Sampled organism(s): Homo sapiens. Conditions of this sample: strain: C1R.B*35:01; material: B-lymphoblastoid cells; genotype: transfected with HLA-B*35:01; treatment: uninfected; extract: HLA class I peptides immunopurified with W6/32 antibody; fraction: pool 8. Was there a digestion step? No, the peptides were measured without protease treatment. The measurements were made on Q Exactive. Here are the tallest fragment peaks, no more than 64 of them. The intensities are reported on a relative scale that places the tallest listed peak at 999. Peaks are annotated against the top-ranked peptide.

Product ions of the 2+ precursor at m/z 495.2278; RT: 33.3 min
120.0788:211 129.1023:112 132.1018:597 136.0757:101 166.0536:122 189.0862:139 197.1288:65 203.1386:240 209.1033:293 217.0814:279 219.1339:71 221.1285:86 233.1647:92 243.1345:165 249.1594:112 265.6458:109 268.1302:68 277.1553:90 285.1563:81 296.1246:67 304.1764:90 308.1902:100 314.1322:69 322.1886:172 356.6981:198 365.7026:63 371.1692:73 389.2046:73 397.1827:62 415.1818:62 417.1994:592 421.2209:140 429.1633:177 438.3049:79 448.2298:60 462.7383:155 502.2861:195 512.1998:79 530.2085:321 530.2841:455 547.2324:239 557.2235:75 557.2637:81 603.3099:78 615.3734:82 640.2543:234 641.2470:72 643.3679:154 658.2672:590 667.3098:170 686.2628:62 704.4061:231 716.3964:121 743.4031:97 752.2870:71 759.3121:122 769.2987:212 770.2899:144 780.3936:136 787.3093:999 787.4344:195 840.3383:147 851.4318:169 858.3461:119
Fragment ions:
132.1018,y(1)
203.1386,y(2)
268.1302,b(3)-H2O
296.1246,internal-PSE-H2O
314.1322,internal-PSE
415.1818,b(4)
429.1633,internal-PSED
512.1998,b(5)-H2O
530.2085,b(5)
557.2235,internal-PSEDQ
640.2543,b(6)-H2O
641.2470,b(6)-NH3
658.2672,b(6)
686.2628,internal-PSEDQE
759.3121,a(7)
769.2987,b(7)-H2O
770.2899,b(7)-NH3
787.3093,b(7)
840.3383,b(8)-H2O
858.3461,b(8)
Top candidate: TPSEDQEAL, probability 98%
Modifications: none
Chemical formula: C40H64N10O19
Calculated mass: 988.4349 Da
Precursor error: +6.2 ppm
Cleavages seen: 5 of 8
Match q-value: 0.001
Protein's organism: Homo sapiens
Precursor neutral mass: 988.441 Da
Order not fixed by the main ion series: T1-E4